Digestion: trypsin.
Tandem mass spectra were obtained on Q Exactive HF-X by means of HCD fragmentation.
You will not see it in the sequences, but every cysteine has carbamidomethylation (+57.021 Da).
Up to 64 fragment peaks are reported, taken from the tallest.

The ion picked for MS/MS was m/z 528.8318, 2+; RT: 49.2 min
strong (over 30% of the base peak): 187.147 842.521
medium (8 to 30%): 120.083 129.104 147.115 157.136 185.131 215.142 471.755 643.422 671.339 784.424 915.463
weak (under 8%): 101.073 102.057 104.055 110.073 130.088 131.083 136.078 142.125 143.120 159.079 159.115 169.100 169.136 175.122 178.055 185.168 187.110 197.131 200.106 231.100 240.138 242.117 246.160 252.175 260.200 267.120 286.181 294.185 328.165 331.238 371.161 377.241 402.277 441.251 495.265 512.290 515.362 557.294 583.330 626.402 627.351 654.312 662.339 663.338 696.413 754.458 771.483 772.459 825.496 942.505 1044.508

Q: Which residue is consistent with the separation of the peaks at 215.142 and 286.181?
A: With a residue mass of 71.037, alanine (A) matches the gap of 71.039.

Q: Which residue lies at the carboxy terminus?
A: Lysine, symbol K.

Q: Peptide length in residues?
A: 10 residues.

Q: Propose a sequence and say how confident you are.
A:
1) TIAQQLAALK - 99%

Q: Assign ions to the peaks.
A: 187.15 is a2, 842.52 is y8, 157.14 is IA-CO internal, 215.14 is b2, 185.13 is IA internal, 129.10 is y1-H2O, 147.12 is y1, 643.42 is y6, 101.07 is imm Q, 402.28 is y4, 771.48 is y7, 331.24 is y3, 515.36 is y5, 130.09 is y1-NH3, 200.11 is AQ internal, 754.46 is y7-NH3, 328.17 is AQQ internal, 260.20 is y2, 626.40 is y6-NH3, 197.13 is b2-H2O, 286.18 is b3, 441.25 is IAQQ internal, 825.50 is y8-NH3

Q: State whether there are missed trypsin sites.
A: Missed sites: 0.

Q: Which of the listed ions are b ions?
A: b2 and b3.

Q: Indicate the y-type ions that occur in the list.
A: y1, y2, y3, y4, y5, y6, y7 and y8.

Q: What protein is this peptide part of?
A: ROK family protein (MX635_13010, A0AAW8RBZ9, Carnobacterium divergens), residues 157 to 166 (not unique: other genes encoding it, 1).